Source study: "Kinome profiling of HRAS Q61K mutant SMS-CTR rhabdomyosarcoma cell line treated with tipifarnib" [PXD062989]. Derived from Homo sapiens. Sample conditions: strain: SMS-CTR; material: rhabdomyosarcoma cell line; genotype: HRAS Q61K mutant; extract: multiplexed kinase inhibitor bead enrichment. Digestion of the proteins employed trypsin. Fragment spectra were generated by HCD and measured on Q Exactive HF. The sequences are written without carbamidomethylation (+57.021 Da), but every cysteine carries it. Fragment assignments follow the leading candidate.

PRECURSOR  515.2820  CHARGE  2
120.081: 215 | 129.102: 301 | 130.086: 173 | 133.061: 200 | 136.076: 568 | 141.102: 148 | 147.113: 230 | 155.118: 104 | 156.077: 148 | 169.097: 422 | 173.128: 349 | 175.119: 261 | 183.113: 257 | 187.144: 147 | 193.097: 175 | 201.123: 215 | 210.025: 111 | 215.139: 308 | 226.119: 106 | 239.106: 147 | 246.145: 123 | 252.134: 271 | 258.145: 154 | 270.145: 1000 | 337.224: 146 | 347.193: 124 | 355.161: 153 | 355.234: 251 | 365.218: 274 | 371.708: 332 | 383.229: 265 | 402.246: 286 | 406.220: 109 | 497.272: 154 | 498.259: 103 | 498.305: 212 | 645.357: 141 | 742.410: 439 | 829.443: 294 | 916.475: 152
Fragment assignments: y1 +K 147.113, y5 645.357, y6 +P 742.410, y6++ 371.708, y7 +S 829.443, y8 +S 916.475, b2 +LS 201.123, y1-H2O 129.102, y1-NH3 130.086, y2-NH3 258.145, y4-H2O 498.305, y7-H2O++ 406.220, b2-H2O 183.113, b3-H2O 270.145, a2 173.128, internal PEQ 355.161
Candidate sequences:
1. LSSPEQIQK (0.99)
Elemental formula: C44H76N12O16
Calculated mass: 1028.5502 Da
Bonds covered: 5 of 8
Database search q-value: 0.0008
Source protein: Exportin-2 (CSE1L, P55060)
Species: Homo sapiens
Observed mass: 1028.549 Da
Termini: one end was not made by the enzyme
Residues whose order the peaks leave open: E5-Q8